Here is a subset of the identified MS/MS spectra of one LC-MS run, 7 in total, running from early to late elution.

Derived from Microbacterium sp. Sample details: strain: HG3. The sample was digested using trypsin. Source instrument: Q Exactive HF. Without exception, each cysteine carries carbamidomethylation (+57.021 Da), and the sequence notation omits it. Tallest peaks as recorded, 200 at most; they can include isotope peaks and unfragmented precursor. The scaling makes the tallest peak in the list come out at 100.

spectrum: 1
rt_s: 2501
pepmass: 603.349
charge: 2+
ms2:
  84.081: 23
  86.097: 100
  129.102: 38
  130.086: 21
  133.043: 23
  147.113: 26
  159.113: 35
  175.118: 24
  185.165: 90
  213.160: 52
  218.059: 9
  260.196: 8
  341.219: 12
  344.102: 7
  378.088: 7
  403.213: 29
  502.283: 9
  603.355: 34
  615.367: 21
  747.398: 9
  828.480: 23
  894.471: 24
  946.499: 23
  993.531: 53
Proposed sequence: LVVFSRDELK 0.99
Identified fragments: 86.097 -> immonium L/I, 185.165 -> a2, 993.531 -> y8, 213.160 -> b2, 129.102 -> y1-H2O, 147.113 -> y1, 894.471 -> y7, 84.081 -> immonium K-NH3, 946.499 -> b8, 130.086 -> y1-NH3, 747.398 -> y6, 260.196 -> y2

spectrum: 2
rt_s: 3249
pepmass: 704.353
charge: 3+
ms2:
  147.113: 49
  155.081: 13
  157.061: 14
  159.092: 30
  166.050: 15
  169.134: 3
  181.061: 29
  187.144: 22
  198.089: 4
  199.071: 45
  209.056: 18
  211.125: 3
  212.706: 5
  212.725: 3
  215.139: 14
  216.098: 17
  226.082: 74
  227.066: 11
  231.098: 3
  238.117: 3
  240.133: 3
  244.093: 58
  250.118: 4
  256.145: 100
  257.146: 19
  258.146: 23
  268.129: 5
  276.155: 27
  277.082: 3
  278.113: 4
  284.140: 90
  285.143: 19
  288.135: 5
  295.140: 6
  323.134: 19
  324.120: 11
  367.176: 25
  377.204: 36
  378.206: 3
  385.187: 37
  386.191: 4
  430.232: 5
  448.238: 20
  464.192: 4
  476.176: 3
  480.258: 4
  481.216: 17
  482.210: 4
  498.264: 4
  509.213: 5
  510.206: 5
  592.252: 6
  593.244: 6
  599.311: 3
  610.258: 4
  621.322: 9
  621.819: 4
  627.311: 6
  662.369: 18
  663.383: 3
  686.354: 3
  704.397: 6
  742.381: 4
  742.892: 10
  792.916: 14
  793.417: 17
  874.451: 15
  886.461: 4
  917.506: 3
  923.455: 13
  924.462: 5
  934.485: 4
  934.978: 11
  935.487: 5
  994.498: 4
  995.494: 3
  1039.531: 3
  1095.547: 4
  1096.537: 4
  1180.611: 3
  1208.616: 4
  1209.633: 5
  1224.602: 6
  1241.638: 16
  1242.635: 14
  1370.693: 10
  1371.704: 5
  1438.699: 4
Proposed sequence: ENPWTIEGPGRPDTIATEK 0.99
Identified fragments: 256.145 -> int(PW-CO), 284.140 -> int(PW), 226.082 -> b2-H2O, 244.093 -> b2, 147.113 -> y1, 385.187 -> int(PWT), 377.204 -> y3, 159.092 -> immonium W, 276.155 -> y2, 367.176 -> int(PWT-H2O), 258.146 -> y2-H2O, 187.144 -> int(TI-CO), 448.238 -> y4, 257.146 -> int(PW-CO) isotope, 285.143 -> int(PW) isotope, 323.134 -> b3-H2O, 662.369 -> y6, 793.417 -> y15²⁺ isotope, 216.098 -> a2, 1241.638 -> y12, 874.451 -> y8, 1242.635 -> y12 isotope, 792.916 -> y15²⁺, 215.139 -> int(TI), 155.081 -> int(GP), 227.066 -> b2-NH3, 324.120 -> b3-NH3, 1370.693 -> y13, 621.322 -> y12²⁺, 627.311 -> int(PWTIE), 1371.704 -> y13 isotope, 430.232 -> y4-H2O, 510.206 -> b4-NH3, 509.213 -> b4-H2O, 288.135 -> int(WT), 610.258 -> b5-H2O, 621.819 -> y12²⁺ isotope, 934.485 -> y17²⁺, 386.191 -> int(PWT) isotope, 742.381 -> y14²⁺, 378.206 -> y3 isotope, 231.098 -> int(TE)

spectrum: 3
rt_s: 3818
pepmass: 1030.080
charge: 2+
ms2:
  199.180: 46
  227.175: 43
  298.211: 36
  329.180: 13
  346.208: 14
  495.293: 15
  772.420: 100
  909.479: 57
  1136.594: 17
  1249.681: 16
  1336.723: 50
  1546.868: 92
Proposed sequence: LLAAGSPLSIQVHPTIDQAK 0.90
Identified fragments: 772.420 -> y7, 1546.868 -> y14, 909.479 -> y8, 1336.723 -> y12, 199.180 -> a2, 227.175 -> b2, 298.211 -> b3, 1136.594 -> y10, 1249.681 -> y11, 495.293 -> b6-H2O, 346.208 -> y3, 329.180 -> y3-NH3

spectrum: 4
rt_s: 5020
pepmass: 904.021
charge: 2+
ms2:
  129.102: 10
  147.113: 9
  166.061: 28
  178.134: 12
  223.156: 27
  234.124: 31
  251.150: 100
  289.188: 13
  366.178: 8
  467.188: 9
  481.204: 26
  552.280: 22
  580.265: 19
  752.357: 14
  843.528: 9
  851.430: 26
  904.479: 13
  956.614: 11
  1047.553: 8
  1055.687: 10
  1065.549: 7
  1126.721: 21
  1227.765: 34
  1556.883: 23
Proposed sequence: LHDDVTAVITLQVIAAK 0.99
Identified fragments: 251.150 -> b2, 1227.765 -> y12, 223.156 -> a2, 851.430 -> b8, 481.204 -> b4, 1556.883 -> y15, 552.280 -> a5, 1126.721 -> y11, 580.265 -> b5, 752.357 -> b7, 289.188 -> y3, 956.614 -> y9, 1055.687 -> y10, 129.102 -> y1-H2O, 843.528 -> y8, 467.188 -> int(HDDV), 147.113 -> y1, 366.178 -> b3, 1047.553 -> b10-H2O, 1065.549 -> b10

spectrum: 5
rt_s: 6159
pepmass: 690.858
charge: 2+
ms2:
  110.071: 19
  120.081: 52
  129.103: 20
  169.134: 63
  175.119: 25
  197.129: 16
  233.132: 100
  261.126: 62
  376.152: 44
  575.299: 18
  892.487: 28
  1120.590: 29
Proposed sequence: M[+15.9949]LDLGFLADIEK 0.90
Identified fragments: 233.132 -> a2, 261.126 -> b2, 120.081 -> immonium F, 376.152 -> b3, 1120.590 -> y10, 892.487 -> y8, 129.103 -> y1-H2O, 575.299 -> y5, 197.129 -> b2-CH4SO

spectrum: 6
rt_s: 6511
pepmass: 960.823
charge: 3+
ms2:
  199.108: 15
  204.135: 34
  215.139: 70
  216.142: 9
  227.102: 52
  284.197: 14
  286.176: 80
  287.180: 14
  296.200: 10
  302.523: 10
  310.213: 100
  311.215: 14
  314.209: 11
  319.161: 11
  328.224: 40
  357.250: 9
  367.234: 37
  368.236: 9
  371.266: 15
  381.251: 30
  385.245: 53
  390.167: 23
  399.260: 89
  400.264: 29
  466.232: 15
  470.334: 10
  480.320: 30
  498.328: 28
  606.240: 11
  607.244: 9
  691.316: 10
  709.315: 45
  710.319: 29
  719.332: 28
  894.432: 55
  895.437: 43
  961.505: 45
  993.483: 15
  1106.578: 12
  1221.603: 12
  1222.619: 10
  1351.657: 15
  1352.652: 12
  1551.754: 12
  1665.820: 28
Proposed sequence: LTLAVPEYSELNSIEDLVGKGGEFDGK 0.90
Identified fragments: 310.213 -> b3-H2O, 399.260 -> b4, 286.176 -> int(TLA), 215.139 -> b2, 894.432 -> y9, 385.245 -> int(TLAV), 227.102 -> int(PE), 709.315 -> y7, 895.437 -> y9 isotope, 328.224 -> b3, 204.135 -> y2, 480.320 -> b5-H2O, 381.251 -> b4-H2O, 400.264 -> b4 isotope, 710.319 -> y7 isotope, 498.328 -> b5, 390.167 -> int(PEY), 371.266 -> a4, 466.232 -> y4, 199.108 -> int(PE-CO), 284.197 -> int(LAV), 311.215 -> b3-H2O isotope, 287.180 -> int(TLA) isotope, 1221.603 -> y12, 1106.578 -> y11, 319.161 -> y3, 606.240 -> int(PEYSE), 470.334 -> a5, 216.142 -> b2 isotope

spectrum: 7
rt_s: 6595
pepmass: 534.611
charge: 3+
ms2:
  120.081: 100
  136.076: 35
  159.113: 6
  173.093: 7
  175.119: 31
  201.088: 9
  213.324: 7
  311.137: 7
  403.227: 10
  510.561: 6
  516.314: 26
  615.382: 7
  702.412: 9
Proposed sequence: IAEEFYFSVLLDR 0.90
Identified fragments: 120.081 -> immonium F, 136.076 -> immonium Y, 175.119 -> y1, 516.314 -> y4, 403.227 -> y3, 702.412 -> y6, 201.088 -> int(AE), 311.137 -> int(FY), 615.382 -> y5, 173.093 -> int(AE-CO)